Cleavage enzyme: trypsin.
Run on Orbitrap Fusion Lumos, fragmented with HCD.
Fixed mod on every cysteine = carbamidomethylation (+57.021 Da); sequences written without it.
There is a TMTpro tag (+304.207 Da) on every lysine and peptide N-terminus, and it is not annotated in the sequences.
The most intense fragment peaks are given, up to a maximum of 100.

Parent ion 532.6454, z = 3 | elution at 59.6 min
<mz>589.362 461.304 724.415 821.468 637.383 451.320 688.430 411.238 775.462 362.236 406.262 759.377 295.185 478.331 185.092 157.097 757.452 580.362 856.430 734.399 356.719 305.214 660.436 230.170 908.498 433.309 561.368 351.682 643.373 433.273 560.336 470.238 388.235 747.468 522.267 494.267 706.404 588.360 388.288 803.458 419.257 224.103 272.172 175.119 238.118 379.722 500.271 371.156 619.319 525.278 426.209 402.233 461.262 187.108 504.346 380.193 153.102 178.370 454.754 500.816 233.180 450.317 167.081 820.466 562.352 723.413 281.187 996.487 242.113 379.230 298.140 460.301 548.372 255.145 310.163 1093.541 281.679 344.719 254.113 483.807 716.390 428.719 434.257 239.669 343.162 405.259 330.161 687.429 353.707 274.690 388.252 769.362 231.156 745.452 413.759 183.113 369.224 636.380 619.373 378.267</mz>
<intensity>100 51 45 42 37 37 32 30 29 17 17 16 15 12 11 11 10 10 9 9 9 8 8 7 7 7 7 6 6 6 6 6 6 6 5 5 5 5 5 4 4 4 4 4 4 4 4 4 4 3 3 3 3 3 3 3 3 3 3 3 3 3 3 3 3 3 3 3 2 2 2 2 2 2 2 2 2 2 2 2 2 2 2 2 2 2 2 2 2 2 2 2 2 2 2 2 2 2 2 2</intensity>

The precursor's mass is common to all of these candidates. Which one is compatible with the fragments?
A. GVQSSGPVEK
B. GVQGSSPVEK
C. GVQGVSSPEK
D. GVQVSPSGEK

D fits best.

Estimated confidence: firm
Annotated peaks: [(589.362, "b3"), (461.304, "b2"), (724.415, "y4"), (821.468, "y5"), (637.383, "y3"), (451.320, "y1"), (688.430, "b4"), (411.238, "y5^2"), (775.462, "b5"), (362.236, "b1"), (185.092, "internal SP"), (157.097, "internal SP-CO"), (757.452, "b5-H2O"), (580.362, "y2"), (305.214, "intact tag"), (660.436, "a4"), (908.498, "y6"), (433.309, "a2"), (561.368, "a3"), (747.468, "a5"), (706.404, "y4-H2O"), (803.458, "y5-H2O"), (224.103, "internal PSG-H2O"), (371.156, "internal PSGE"), (402.233, "y5-H2O^2"), (187.108, "internal VS"), (454.754, "y6^2"), (167.081, "internal SP-H2O"), (562.352, "y2-H2O"), (242.113, "internal PSG"), (281.679, "y2-H2O^2"), (353.707, "y4-H2O^2"), (619.373, "y3-H2O")]